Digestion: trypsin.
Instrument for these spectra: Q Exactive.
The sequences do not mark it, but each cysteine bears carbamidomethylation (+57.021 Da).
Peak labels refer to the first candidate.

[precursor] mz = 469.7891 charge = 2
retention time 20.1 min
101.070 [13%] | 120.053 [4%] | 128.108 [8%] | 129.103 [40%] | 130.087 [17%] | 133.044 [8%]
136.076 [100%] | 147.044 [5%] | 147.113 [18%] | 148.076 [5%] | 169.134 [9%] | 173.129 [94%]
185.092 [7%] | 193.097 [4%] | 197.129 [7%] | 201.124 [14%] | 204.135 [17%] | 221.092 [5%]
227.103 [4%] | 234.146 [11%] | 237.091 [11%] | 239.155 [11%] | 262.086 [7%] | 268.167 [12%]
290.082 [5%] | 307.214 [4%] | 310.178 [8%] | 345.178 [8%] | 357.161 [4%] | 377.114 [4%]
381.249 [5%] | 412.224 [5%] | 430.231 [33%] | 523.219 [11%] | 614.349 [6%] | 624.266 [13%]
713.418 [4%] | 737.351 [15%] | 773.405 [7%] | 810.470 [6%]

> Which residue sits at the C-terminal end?
Lysine, symbol K.

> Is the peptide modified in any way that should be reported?
Negative.

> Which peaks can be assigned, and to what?
147.113 (y1+ +K) | 204.135 (y2+ +G) | 430.231 (y4+ +PE) | 614.349 (y6+ +AL) | 713.418 (y7+ +V) | 810.470 (y8+ +P) | 129.103 (y1-H2O+) | 130.087 (y1-NH3+) | 412.224 (y4-H2O+) | 307.214 (b3-H2O+)

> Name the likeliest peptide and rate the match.
KPVALPEGK (confidence 99%)

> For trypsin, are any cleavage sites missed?
None were missed.

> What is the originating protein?
Uncharacterized protein (HMPREF9195_01274, A0AA87TF27, Treponema medium), residues 112 to 120.

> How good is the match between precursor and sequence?
From the calculated m/z, 469.7871, an error of +4.2 ppm follows.